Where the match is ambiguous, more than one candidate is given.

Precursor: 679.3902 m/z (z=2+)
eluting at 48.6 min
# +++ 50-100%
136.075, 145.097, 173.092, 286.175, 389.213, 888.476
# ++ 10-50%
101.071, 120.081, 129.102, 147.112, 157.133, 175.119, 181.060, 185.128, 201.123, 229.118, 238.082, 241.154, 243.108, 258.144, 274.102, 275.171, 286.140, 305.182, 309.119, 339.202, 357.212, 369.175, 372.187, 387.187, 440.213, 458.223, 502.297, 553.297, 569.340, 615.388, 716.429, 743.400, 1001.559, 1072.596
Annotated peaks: [(147.112, "y1 +K"), (275.171, "y2 +Q"), (389.213, "y3 +N"), (502.297, "y4 +I"), (716.429, "y6 +TI"), (888.476, "y7 +D(+57.02)"), (1001.559, "y8 +I"), (1072.596, "y9 +A"), (173.092, "b2 +TA"), (286.175, "b3 +I"), (357.212, "b4 +A"), (129.102, "y1-18"), (258.144, "y2-17"), (372.187, "y3-17"), (339.202, "b4-18"), (145.097, "a2"), (157.133, "internal-AI-28"), (185.128, "internal-AI"), (243.108, "internal-NQ"), (274.102, "internal-D(+57.02)T"), (286.140, "internal-ID(+57.02)"), (369.175, "internal-ID(+57.02)T-18"), (387.187, "internal-ID(+57.02)T"), (458.223, "internal-AID(+57.02)T"), (101.071, "Imm-Q")]
Plausible peptides:
  TAIAID(+57.02)TIINQK (0.90)
Molecular formula: C59H104N16O20; Calculated mass: 1356.7613 Da; Error: +3.4 ppm; Share of listed intensity explained: 70%; Precursor neutral mass: 1356.766 Da; Order not shown by the fragments: T1-A2, T7-I8

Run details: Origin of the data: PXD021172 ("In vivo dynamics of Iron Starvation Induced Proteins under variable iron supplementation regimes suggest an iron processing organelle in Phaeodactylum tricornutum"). The origin of the sample is Phaeodactylum tricornutum. The study follows the in vivo localisation of fluorescently tagged iron starvation induced proteins in the diatom Phaeodactylum tricornutum under different iron sources and iron status. A global proteomic analysis compared iron-deficient cells with iron-deficient cells exposed to the siderophore-analogue gallium-desferrichrome (Ga(III)-DFCH) to identify cellular responses to siderophores. Experimental condition: material: cells. Proteins were cut into peptides with trypsin. Spectra from Q Exactive Plus.